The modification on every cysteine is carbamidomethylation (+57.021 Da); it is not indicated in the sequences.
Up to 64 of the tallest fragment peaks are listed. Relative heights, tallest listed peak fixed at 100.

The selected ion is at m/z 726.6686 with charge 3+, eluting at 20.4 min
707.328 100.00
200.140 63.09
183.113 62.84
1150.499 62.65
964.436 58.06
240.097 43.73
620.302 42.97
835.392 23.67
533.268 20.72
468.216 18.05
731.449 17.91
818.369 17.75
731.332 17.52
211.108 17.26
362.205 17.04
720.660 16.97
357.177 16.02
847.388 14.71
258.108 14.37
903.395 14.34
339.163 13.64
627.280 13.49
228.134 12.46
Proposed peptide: QVEQVDSK[GG]GEEQSSGNSQK - high
Mods: a diglycine remnant of ubiquitin on K8 | Elemental formula: C85H140N28O39 | Theoretical neutral mass: 2176.9832 Da | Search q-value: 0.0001 | From protein: ATP-dependent DNA helicase Q1 (Recql, Q9Z129) | Residues: 607-625 | Organism: Mus musculus | Observed mass: 2176.984 Da | Residues the ladder does not order: Q1-V2, V5-K8, G9-E10, G15-N16, S17-K19
Peaks accounted for: 200.140: a2, 211.108: b2-NH3, 228.134: b2, 240.097: int. EQ-H2O, 258.108: int. EQ, 339.163: b3-H2O, 357.177: b3, 362.205: y3, 533.268: y5, 620.302: y6, 707.328: y7, 720.660: precursor-H2O+++, 731.332: y13-H2O++, 818.369: y8-NH3, 835.392: y8, 847.388: y15++, 964.436: y9, 1150.499: y11

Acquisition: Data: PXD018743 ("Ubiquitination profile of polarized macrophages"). The sample material stems from Mus musculus. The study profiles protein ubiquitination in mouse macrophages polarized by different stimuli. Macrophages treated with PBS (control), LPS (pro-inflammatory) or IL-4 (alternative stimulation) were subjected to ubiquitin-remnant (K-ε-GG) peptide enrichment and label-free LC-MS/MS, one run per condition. Sample conditions: material: macrophages; treatment: vehicle (PBS); extract: K-ε-GG ubiquitin remnant peptide enrichment. Proteolysis: trypsin. Acquisition: HCD on Q Exactive.